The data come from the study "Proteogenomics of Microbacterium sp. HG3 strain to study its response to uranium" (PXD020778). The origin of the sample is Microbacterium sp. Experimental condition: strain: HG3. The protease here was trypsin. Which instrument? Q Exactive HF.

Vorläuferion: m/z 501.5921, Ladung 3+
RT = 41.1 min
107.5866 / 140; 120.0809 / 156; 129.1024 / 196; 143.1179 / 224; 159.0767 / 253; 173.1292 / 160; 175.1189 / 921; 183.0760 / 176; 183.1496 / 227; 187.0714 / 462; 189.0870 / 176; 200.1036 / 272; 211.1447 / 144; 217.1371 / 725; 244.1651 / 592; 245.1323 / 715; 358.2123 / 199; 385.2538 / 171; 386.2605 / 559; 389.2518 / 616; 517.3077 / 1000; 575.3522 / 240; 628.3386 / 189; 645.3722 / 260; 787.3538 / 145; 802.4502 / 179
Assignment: MLIQGEDAQQTIR (99%)
PTMs: none
Chemical formula: C62H107N19O22S
Calculated monoisotopic mass: 1501.7559 Da
Mass error: -0.9 ppm
Matched intensity: 63%
Bonds covered: 7 of 12
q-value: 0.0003
Order taken from the database: M1-L2, Q4-D7, T11-I12
Assigned peaks: [(175.1189, "y1"), (389.2518, "y3"), (517.3077, "y4"), (645.3722, "y5"), (245.1323, "b2"), (358.2123, "b3"), (787.3538, "b7"), (628.3386, "y5-NH3"), (217.1371, "a2"), (159.0767, "int. GE-CO"), (187.0714, "int. GE"), (200.1036, "int. AQ")]